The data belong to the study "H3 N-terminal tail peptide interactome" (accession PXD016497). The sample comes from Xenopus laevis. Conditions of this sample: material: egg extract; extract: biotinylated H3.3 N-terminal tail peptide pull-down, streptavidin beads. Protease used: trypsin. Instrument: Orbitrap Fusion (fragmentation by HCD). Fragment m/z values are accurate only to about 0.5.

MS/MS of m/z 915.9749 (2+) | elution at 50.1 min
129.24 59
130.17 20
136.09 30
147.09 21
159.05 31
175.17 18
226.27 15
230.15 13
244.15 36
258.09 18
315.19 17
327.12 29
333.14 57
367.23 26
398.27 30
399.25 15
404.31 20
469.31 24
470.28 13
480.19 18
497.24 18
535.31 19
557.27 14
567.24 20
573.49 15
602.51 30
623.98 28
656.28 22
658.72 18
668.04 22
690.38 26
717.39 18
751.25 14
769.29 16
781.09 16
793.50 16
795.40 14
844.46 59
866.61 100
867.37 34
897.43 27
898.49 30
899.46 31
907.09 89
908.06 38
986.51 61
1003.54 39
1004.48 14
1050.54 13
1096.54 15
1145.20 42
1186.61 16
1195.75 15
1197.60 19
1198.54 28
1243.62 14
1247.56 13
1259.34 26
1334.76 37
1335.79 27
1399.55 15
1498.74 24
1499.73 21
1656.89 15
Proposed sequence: VPSNVHTVESLTYAWK
P(correct): 99%
Molecular formula: C84H127N21O25; Mass error: +2.2 ppm; Matched intensity: 45%; Bonds covered: 10 of 15; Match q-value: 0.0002; Residues whose order the peaks leave open: P2-N4, V8-S10, L11-T12
Peak identities:
147.09 → y1
333.14 → y2
404.31 → y3
567.24 → y4
1096.54 → y9
1197.60 → y10
1334.76 → y11
668.04 → y11 2+
866.61 → y15 2+
398.27 → b4
497.24 → b5
1050.54 → b10
1498.74 → b14
129.24 → y1-H2O
315.19 → y2-H2O
480.19 → b5-NH3
1247.56 → b12-NH3
469.31 → a5
1656.89 → a15
717.39 → b7-H2O or y12 2+
907.09 → p-H2O 2+
136.09 → imm. Y
159.05 → imm. W
1335.79 → y11 13C
1499.73 → b14 13C